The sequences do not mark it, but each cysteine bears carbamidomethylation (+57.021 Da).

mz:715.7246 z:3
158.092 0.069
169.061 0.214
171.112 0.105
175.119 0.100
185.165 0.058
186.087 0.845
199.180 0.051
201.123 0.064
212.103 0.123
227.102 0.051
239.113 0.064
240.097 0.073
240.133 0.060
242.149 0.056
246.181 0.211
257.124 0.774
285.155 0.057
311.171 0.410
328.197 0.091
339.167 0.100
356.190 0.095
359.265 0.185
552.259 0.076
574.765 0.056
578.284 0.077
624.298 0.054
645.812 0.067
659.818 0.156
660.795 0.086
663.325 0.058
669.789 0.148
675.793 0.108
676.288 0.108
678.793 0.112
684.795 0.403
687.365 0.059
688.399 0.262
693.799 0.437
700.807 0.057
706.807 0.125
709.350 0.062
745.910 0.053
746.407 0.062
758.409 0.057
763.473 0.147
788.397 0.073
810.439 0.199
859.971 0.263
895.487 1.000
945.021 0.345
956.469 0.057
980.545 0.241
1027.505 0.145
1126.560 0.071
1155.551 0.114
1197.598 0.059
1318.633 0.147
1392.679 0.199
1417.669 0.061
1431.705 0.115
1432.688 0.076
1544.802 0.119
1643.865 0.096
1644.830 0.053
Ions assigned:
  158.092 a2
  169.061 b2-NH3
  171.112 internal AV
  186.087 b2
  239.113 b3-H2O
  240.097 b3-NH3
  242.149 internal AVA
  246.181 y2
  257.124 b3
  285.155 internal NAV
  328.197 a4
  339.167 b4-NH3
  356.190 b4
  359.265 y3
  688.399 y11++
  745.910 y12++
  746.407 y12++ 13C
  763.473 y6
  810.439 y13++
  859.971 y14++
  895.487 y15++
  945.021 y16++
  980.545 y17++
Proposed sequence: ANAVAVEDLREVDQYILVK
How sure: 0.99
Elemental formula: C95H157N25O31
Monoisotopic mass: 2144.1477 Da
Intensity explained: 54%
Bonds covered: 10 of 18
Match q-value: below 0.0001
Source protein: Isoleucine--tRNA ligase (ileS, A0ABM5LW45)
Location: 665-683

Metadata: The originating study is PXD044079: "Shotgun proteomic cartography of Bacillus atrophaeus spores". Organism of origin: Bacillus atrophaeus ATCC 9372. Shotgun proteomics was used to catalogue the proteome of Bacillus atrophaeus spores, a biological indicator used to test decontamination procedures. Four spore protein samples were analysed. Experimental condition: strain: ATCC 9372; material: spores; extract: SDS-PAGE single band, trypsin digest. Digestion protease: trypsin. Instrument = Q Exactive HF.